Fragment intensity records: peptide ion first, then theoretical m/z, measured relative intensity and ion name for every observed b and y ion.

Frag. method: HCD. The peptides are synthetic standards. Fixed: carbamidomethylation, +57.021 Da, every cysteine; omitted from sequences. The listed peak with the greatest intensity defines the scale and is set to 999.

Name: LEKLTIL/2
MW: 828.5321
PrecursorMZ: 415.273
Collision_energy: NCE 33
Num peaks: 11
132.102 999 y1
243.134 320 b2
245.186 120 y2
293.184 40 b5(2+)
346.234 30 y3
371.229 450 b3
484.313 280 b4
585.361 669 b5
587.413 250 y5
698.445 150 b6
716.455 160 y6

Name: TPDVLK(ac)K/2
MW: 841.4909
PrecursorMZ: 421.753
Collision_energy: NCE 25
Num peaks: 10
147.113 30 y1
199.108 70 b2
314.135 30 b3
317.218 50 y2
371.229 999 y6(2+)
413.203 20 b4
430.302 100 y3
529.371 70 y4
644.398 210 y5
741.451 80 y6

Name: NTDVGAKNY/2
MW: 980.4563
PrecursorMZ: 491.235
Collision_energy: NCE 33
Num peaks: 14
182.081 619 y1
216.098 999 b2
296.124 170 y2
326.177 30 y6(2+)
331.125 340 b3
424.219 390 y3
430.193 40 b4
487.215 30 b5
495.256 160 y4
552.278 809 y5
651.346 390 y6
686.347 30 b7
766.373 410 y7
867.421 50 y8

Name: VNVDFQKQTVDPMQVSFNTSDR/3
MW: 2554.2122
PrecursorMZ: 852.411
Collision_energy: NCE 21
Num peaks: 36
175.119 50 y1
214.119 200 b2
313.187 110 b3
377.178 80 y3
428.214 100 b4
478.226 100 y4
527.252 80 y9(2+)
530.775 150 b9(2+)
580.309 70 b10(2+)
592.269 190 y5
637.822 300 b11(2+)
641.298 989 y11(2+)
686.349 130 b12(2+)
698.812 290 y12(2+)
703.341 130 b6
739.337 320 y6
751.869 100 b13(2+)
798.870 60 y14(2+)
815.898 500 b14(2+)
826.369 999 y7
865.433 430 b15(2+)
908.949 70 b16(2+)
925.437 589 y8
926.947 80 y16(2+)
959.495 60 b8
1053.496 360 y9
1060.542 70 b9
1064.510 90 y18(2+)
1122.024 180 y19(2+)
1159.611 280 b10
1171.558 150 y20(2+)
1184.536 90 y10
1274.638 549 b11
1281.589 260 y11
1396.616 200 y12
1502.731 70 b13

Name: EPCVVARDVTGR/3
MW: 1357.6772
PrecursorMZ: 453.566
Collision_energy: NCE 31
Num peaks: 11
175.119 30 y1
232.140 10 y2
333.188 60 y3
352.196 60 y6(2+)
387.714 420 y7(2+)
432.257 60 y4
437.249 999 y8(2+)
486.783 460 y9(2+)
547.283 40 y5
566.798 609 y10(2+)
615.325 20 y11(2+)

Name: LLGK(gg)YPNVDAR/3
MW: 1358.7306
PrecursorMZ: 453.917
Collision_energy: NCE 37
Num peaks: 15
175.119 150 y1
227.175 80 b2
246.156 959 y2
284.197 10 b3
336.177 60 y6(2+)
361.183 240 y3
417.709 20 y7(2+)
460.251 120 y4
526.335 20 b4
574.294 210 y5
671.347 999 y6
689.398 30 b5
834.410 450 y7
1076.548 10 y8
1133.570 10 y9

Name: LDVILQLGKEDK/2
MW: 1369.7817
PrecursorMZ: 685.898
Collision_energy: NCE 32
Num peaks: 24
147.113 80 y1
229.118 420 b2
262.140 150 y2
328.187 999 b3
391.182 70 y3
409.224 10 y7(2+)
441.271 280 b4
465.766 90 y8(2+)
519.277 70 y4
522.308 120 y9(2+)
554.355 60 b5
571.843 170 y10(2+)
576.299 320 y5
629.356 90 y11(2+)
682.413 40 b6
689.383 280 y6
795.497 20 b7
817.441 190 y7
930.525 500 y8
1043.609 200 y9
1109.656 20 b10
1142.678 50 y10
1224.683 20 b11
1257.705 30 y11

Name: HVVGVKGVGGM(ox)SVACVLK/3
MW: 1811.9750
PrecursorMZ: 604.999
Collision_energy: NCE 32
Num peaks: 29
119.071 10 b2(2+)
147.113 300 y1
237.135 999 b2
260.197 230 y2
336.203 120 b3
339.208 70 b7(2+)
359.265 40 y3
388.742 80 b8(2+)
393.224 100 b4
492.293 240 b5
519.296 140 y4
562.798 30 b12(2+)
568.794 30 y11(2+)
590.333 200 y5
612.332 80 b13(2+)
647.850 90 b14(2+)
661.352 90 y13(2+)
677.409 40 b7
689.401 80 y6
727.866 30 b15(2+)
739.397 160 y15(2+)
776.433 250 y7
788.931 460 y16(2+)
833.499 30 b9
838.465 100 y17(2+)
980.490 40 y9
1037.512 210 y10
1136.580 30 y11
1193.602 130 y12

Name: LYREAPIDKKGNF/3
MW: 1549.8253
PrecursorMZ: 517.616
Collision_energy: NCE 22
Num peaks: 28
166.086 200 y1
277.155 20 b2
280.129 20 y2
297.174 460 y5(2+)
317.171 150 b5(2+)
354.687 130 y6(2+)
365.698 999 b6(2+)
411.229 10 y7(2+)
422.240 140 b7(2+)
433.256 20 b3
459.756 360 y8(2+)
465.246 80 y4
479.753 110 b8(2+)
495.274 390 y9(2+)
559.796 20 y10(2+)
562.298 200 b4
593.341 90 y5
607.848 50 b10(2+)
633.336 380 b5
636.359 50 b11(2+)
637.846 70 y11(2+)
693.380 260 b12(2+)
708.367 440 y6
719.378 80 y12(2+)
821.452 70 y7
843.472 50 b7
918.504 50 y8
958.499 130 b8

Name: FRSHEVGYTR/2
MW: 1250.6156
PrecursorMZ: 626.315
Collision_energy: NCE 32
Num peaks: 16
175.119 659 y1
304.177 340 b2
329.159 70 b5(2+)
407.204 290 b7(2+)
431.214 120 y7(2+)
474.730 430 y8(2+)
496.251 260 y4
528.268 110 b4
595.320 679 y5
657.310 500 b5
724.362 330 y6
756.379 90 b6
861.421 370 y7
948.453 999 y8
976.464 120 b8
1077.511 120 b9

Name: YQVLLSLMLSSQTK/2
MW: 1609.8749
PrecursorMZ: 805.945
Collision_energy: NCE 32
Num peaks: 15
147.113 60 y1
248.160 40 y2
292.129 999 b2
376.219 40 y3
391.198 480 b3
463.251 100 y4
504.282 140 b4
550.283 210 y5
663.367 230 y6
794.408 270 y7
907.492 270 y8
994.524 619 y9
1107.608 420 y10
1220.692 330 y11
1319.760 380 y12

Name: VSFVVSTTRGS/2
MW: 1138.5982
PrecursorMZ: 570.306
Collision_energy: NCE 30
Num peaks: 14
187.108 130 b2
319.172 20 y3
334.176 350 b3
354.188 10 y7(2+)
420.220 60 y4
433.245 240 b4
477.256 20 y9(2+)
521.268 160 y5
532.313 20 b5
608.300 799 y6
707.368 999 y7
806.437 310 y8
953.505 150 y9
1040.537 90 y10